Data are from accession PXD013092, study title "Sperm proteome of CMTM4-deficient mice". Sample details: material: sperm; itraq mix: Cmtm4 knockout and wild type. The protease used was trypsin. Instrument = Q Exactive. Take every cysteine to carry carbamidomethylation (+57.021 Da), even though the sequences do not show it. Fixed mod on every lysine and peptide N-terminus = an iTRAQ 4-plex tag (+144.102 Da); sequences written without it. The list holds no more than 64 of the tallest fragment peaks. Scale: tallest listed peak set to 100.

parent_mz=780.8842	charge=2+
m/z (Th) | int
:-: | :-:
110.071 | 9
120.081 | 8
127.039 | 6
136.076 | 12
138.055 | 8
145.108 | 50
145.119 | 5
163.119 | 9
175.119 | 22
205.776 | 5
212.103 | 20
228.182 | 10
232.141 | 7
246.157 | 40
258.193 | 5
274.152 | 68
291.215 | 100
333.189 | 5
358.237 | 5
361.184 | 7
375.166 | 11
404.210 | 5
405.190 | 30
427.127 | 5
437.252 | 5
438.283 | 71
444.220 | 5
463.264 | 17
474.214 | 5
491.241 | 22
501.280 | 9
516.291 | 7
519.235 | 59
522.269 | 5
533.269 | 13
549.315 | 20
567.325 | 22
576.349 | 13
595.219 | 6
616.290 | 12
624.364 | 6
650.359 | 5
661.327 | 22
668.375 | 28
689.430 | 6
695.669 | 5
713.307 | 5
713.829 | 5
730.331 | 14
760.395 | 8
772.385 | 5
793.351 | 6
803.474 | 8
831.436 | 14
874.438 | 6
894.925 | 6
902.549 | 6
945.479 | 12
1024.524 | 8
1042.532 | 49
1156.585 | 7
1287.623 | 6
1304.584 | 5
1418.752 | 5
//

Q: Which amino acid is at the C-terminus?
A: Lysine, written K.

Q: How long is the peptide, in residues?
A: 10 residues long.

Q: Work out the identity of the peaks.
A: y1 (291.215), y2 (438.283), b1 (274.152), b3 (519.235), tag ion (145.108), y7 (1042.532), a1 (246.157), b2 (405.190), y4 (668.375), a3 (491.241), y3 (567.325), NP internal (212.103), y3-H2O (549.315), b5 (730.331), y5 (831.436), b4 (616.290), Imm-Y (136.076), y6 (945.479), PNY internal (375.166), y7-H2O (1024.524), Imm-F (120.081), y8 (1156.585), y9 (1287.623), y4-H2O (650.359), b5-NH3 (713.307)

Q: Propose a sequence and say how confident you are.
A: EMNPNYTEFK
Confidence: 0.99
Next best: none

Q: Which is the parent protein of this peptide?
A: Glycogen synthase kinase-3 alpha (Gsk3a, Q2NL51), residues 346 to 355 (other genes whose proteins hold it: 1).

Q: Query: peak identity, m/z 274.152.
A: mz=274.152; ion=b1; description=the first residue (E), charge 1+

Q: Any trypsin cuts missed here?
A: It has none.

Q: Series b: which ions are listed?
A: b1, b2, b3, b4 and b5.